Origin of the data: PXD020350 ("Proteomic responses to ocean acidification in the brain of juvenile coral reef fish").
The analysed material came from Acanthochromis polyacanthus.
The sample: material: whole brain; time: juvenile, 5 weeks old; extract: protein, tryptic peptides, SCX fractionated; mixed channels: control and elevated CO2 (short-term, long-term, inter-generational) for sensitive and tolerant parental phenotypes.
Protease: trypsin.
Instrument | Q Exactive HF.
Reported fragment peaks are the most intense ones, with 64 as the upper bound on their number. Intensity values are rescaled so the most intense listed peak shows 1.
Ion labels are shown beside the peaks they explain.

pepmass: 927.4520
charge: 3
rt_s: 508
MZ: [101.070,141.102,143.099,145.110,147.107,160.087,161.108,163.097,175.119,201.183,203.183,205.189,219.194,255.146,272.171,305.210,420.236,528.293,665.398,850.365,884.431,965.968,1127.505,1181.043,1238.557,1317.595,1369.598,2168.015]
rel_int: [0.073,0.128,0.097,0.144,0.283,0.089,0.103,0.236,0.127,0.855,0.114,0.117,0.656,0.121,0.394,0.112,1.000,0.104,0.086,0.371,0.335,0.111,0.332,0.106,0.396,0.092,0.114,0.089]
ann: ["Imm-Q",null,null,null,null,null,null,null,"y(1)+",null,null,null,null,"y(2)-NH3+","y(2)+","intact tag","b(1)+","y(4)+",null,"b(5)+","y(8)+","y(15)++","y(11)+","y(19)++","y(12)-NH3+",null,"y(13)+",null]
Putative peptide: [+304.2054]-DGEEDK[+304.2054]ENQGGEGGQNQQPR
Match confidence: 0.90
Modifications: an iTRAQ 8-plex tag on the N-terminus and an iTRAQ 8-plex tag on K6
Formula: C97[13C]14H178N36[15N]2O45
Error: +4.4 ppm
Bond coverage: 8 of 19
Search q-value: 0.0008
Source protein: Y box binding protein 1 (A0A3Q1FE68)
Position in protein: 236-255
Residues the ladder does not order: G2-D5, K6-E7, N8-Q9, G10-E12, G13-N16